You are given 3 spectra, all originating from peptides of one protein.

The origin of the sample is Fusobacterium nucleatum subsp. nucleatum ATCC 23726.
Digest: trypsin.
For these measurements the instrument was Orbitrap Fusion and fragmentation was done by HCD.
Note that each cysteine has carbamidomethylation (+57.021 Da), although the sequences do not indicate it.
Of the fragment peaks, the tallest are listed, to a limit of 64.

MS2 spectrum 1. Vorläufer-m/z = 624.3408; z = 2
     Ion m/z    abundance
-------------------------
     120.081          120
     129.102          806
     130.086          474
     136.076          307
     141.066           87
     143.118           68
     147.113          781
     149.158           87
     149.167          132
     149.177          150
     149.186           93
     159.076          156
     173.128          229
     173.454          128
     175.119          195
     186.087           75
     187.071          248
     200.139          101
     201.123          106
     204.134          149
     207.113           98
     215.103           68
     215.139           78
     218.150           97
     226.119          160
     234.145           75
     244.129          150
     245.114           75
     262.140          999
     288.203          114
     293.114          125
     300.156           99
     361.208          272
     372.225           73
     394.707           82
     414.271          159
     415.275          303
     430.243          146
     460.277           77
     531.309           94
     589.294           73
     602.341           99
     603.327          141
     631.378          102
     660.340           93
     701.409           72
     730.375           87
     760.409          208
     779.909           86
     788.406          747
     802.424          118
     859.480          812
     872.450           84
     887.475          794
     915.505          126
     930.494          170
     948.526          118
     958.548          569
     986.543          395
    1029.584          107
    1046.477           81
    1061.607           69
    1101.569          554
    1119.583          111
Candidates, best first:
1. GEIFRGQVVDK 99%
Annotation: 147.11 (y1), 262.14 (y2), 361.21 (y3), 460.28 (y4), 948.53 (y8), 1061.61 (y9), 531.31 (y9 2+), 187.07 (b2), 300.16 (b3), 603.33 (b5), 788.41 (b7), 394.71 (b7 2+), 887.48 (b8), 986.54 (b9), 1101.57 (b10), 129.10 (y1-H2O), 130.09 (y1-NH3), 244.13 (y2-H2O), 245.11 (y2-NH3), 159.08 (a2), 760.41 (a7), 859.48 (a8), 958.55 (a9), 186.09 (internal-GQ), 215.10 (internal-VD), 120.08 (imm(F))

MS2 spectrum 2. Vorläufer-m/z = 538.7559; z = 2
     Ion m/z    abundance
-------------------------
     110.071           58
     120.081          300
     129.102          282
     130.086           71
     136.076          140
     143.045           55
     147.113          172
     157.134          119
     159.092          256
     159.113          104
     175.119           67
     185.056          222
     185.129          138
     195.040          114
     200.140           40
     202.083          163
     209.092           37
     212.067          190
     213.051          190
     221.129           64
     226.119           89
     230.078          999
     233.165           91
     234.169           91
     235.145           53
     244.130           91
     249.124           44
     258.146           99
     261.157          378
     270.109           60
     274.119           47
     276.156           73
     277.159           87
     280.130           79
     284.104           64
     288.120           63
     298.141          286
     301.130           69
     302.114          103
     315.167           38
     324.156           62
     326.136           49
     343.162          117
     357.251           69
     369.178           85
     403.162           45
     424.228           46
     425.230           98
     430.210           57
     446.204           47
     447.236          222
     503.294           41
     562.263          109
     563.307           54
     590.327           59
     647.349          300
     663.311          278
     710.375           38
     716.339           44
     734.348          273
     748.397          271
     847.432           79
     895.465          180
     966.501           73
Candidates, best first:
1. DNLATDWNK 99%
Annotation: 147.11 (y1), 261.16 (y2), 447.24 (y3), 562.26 (y4), 663.31 (y5), 734.35 (y6), 847.43 (y7), 230.08 (b2), 343.16 (b3), 129.10 (y1-H2O), 130.09 (y1-NH3), 244.13 (y2-NH3), 430.21 (y3-NH3), 716.34 (y6-H2O), 212.07 (b2-H2O), 213.05 (b2-NH3), 326.14 (b3-NH3), 202.08 (a2), 315.17 (a3), 157.13 (internal-LA-CO), 185.13 (internal-LA), 270.11 (internal-ATD-H2O), 274.12 (internal-DW-CO), 288.12 (internal-ATD), 301.13 (internal-WN), 302.11 (internal-DW), 403.16 (internal-TDW), 159.09 (imm(W))

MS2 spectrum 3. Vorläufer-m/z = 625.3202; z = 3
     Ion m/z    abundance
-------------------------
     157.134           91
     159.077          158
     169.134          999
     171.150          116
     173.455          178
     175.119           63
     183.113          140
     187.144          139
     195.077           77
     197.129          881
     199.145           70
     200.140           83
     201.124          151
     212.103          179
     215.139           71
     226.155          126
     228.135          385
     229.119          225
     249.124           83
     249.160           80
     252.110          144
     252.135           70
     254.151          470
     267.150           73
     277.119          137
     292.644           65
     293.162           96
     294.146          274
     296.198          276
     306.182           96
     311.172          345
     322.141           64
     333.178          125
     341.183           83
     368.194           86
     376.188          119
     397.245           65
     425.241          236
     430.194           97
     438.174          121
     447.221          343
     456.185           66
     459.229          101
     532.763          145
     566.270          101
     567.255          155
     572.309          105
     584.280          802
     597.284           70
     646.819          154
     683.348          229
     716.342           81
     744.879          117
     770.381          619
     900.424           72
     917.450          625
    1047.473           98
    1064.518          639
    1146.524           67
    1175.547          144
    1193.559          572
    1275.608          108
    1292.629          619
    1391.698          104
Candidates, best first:
1. GTINPVVEFFSVHNGEK 99%
Annotation: 333.18 (y3), 447.22 (y4), 584.28 (y5), 292.64 (y5 2+), 683.35 (y6), 770.38 (y7), 917.45 (y8), 459.23 (y8 2+), 1064.52 (y9), 532.76 (y9 2+), 1193.56 (y10), 597.28 (y10 2+), 1292.63 (y11), 646.82 (y11 2+), 1391.70 (y12), 744.88 (y13 2+), 159.08 (b2), 430.19 (y4-NH3), 566.27 (y5-H2O), 567.26 (y5-NH3), 900.42 (y8-NH3), 1175.55 (y10-H2O), 1275.61 (y11-NH3), 254.15 (b3-H2O), 368.19 (b4-H2O), 169.13 (internal-PV-CO), 171.15 (internal-VV-CO), 187.14 (internal-TI-CO), 197.13 (internal-PV), 199.15 (internal-VV), 200.14 (internal-IN-CO), 201.12 (internal-VE-CO), 212.10 (internal-NP), 215.14 (internal-TI), 228.14 (internal-IN), 229.12 (internal-VE), 249.12 (internal-EF-CO), 252.11 (internal-HN), 277.12 (internal-EF), 296.20 (internal-PVV), 311.17 (internal-NPV), 376.19 (internal-VEF), 425.24 (internal-PVVE), 438.17 (internal-HNGE), 572.31 (internal-PVVEF)

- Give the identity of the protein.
  DUF4198 domain-containing protein (HMPREF0397_1623, D5REI8).

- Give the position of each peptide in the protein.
  GTINPVVEFFSVHNGEK (65-81), DNLATDWNK (148-156), GEIFRGQVVDK (176-186).

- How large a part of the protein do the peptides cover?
  37/270 residues (14%).